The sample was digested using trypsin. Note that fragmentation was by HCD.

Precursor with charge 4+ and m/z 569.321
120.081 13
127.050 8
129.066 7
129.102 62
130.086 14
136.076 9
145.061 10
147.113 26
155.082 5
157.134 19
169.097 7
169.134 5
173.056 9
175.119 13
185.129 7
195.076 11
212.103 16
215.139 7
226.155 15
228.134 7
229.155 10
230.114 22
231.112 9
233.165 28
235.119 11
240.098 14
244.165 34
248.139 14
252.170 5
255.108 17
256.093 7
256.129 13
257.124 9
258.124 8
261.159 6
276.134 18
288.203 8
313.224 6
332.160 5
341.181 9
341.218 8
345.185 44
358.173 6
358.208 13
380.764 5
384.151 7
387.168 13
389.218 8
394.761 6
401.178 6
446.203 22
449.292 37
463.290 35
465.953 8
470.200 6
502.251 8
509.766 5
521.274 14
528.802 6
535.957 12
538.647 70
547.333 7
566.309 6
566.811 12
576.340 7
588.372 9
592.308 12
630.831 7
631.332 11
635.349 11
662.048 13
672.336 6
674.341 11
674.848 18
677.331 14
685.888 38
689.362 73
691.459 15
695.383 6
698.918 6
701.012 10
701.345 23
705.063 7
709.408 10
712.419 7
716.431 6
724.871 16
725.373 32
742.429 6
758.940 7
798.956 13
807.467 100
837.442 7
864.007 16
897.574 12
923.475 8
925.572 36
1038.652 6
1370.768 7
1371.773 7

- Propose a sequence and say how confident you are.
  {"[+43.0058]-TQQFIPVKRPIPHPAYNPK": "99%"}

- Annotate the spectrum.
  imm. F 120.081
y1-18 129.102
y1-17 130.086
imm. Y 136.076
b1 145.061
y1 147.113
y2-18 226.155
y2 244.165
b2-18 255.108
b2-17 256.093
int. PAY 332.160
y3-17 341.181
y6^2+ 345.185
y3 358.208
b3-17 384.151
int. QFI 389.218
b3 401.178
int. PAYN 446.203
y4 521.274
y14^3+ 538.647
y15^3+ 576.340
y5 592.308
y6-17 672.336
y6 689.362
int. PVKRPI 691.459
y12^2+ 709.408
y13^2+ 758.940
y14-17^2+ 798.956
y14^2+ 807.467
y15^2+ 864.007
y8 923.475

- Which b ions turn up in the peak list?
  b1 and b3.

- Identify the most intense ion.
  The annotation at m/z 807.467 is y14^2+, which stands for the last 14 residues (PVKRPIPHPAYNPK), charge 2+.

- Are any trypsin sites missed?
  1, located after K8.

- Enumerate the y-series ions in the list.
  y1, y2, y3, y4, y5, y6, y8, y12, y13, y14 and y15.